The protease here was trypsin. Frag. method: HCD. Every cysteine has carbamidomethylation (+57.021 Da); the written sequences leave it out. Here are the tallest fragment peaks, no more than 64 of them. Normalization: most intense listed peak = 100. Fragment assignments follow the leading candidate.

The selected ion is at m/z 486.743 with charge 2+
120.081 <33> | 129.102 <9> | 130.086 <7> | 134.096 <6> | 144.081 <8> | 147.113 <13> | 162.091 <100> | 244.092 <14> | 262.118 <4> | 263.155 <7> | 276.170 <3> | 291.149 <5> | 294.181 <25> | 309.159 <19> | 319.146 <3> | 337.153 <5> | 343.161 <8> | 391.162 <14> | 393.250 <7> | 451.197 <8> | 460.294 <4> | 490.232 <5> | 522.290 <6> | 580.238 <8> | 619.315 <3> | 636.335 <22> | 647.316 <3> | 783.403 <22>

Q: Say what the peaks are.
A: y1 +K = 147.113, y2 +F = 294.181, y3 +V = 393.250, y4 +E = 522.290, y5 +N = 636.335, y6 +F = 783.403, b2 +(+42.01)-FF = 337.153, b3 +N = 451.197, b4 +E = 580.238, y1-H2O = 129.102, y1-NH3 = 130.086, y2-H2O = 276.170, b2-H2O = 319.146, a1 = 162.091, a2 = 309.159, int(NE) = 244.092, int(FN) = 262.118, int(NEV) = 343.161, int(FNE) = 391.162, int(FNEV) = 490.232, imm F = 120.081

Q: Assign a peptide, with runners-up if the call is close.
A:
- (+42.01)-FFNEVFK	99%

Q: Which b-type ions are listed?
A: b2, b3 and b4.